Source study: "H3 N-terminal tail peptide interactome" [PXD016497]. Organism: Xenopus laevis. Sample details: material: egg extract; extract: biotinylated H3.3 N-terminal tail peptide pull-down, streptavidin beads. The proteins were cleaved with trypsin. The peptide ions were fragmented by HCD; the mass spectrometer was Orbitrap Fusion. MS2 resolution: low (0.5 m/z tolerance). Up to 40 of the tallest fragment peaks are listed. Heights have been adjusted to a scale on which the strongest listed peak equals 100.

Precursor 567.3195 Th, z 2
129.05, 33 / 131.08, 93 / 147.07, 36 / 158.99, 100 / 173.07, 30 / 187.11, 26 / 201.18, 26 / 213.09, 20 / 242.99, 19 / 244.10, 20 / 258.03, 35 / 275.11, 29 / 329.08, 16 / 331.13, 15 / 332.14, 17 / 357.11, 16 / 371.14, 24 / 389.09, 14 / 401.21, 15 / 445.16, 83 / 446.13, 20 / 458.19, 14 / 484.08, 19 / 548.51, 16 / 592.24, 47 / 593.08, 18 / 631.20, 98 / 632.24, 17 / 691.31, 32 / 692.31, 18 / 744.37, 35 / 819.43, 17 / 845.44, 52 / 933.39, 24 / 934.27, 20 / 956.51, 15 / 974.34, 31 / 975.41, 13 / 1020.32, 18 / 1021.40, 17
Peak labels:
445.16  y4
592.24  y5
147.07  y1
129.05  y1-H2O
691.31  y6
173.07  a2
201.18  b2
933.39  y8
446.13  y4 iso1
242.99  y2-NH3
692.31  y6 iso1
1020.32  y9
593.08  y5 iso1
819.43  y7
331.13  y3
Likeliest peptide: LSNQVFNALK
Estimated probability: 0.99
Modified residues: none
Theoretical neutral mass: 1132.6241 Da
Bond coverage: 8 of 9
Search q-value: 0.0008
Measured neutral mass: 1132.624 Da